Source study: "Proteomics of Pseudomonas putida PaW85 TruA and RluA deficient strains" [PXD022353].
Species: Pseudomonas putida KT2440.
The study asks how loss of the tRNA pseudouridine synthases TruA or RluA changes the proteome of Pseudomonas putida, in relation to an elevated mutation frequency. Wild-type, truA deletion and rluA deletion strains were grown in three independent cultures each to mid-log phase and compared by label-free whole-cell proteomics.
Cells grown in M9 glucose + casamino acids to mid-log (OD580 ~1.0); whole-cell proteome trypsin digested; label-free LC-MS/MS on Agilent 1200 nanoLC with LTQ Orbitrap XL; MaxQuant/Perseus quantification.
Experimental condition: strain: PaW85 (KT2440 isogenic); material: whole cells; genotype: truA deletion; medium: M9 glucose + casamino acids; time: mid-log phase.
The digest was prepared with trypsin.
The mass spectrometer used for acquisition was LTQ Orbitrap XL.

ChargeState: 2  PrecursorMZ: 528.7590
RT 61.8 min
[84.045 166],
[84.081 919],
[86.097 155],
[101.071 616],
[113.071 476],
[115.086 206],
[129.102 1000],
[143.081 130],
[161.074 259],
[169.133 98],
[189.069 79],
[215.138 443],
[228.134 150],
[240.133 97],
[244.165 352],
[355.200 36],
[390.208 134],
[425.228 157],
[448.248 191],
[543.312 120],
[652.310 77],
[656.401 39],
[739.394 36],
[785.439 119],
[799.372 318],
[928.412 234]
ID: KEFFDSQR
Probability correct: 90%
Could also be: none in contention
Modified residues: none; Calculated monoisotopic mass: 1055.5036 Da; Share of listed intensity explained: 39%; Cleavages seen: 4 of 7; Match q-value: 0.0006; Protein: Outer membrane porin F (oprF, Q88L46); Position in protein: 38-45; Precursor neutral mass: 1055.503 Da; Order taken from the database: F4-D5, S6-R8
Fragment matches:
[84.045 166] E-H2O immonium,
[84.081 919] K-NH3 immonium,
[86.097 155] none,
[101.071 616] Q immonium,
[113.071 476] none,
[115.086 206] none,
[129.102 1000] none,
[143.081 130] none,
[161.074 259] none,
[169.133 98] none,
[189.069 79] none,
[215.138 443] none,
[228.134 150] none,
[240.133 97] b2-H2O,
[244.165 352] none,
[355.200 36] none,
[390.208 134] y3,
[425.228 157] none,
[448.248 191] none,
[543.312 120] none,
[652.310 77] y5,
[656.401 39] none,
[739.394 36] none,
[785.439 119] none,
[799.372 318] y6,
[928.412 234] y7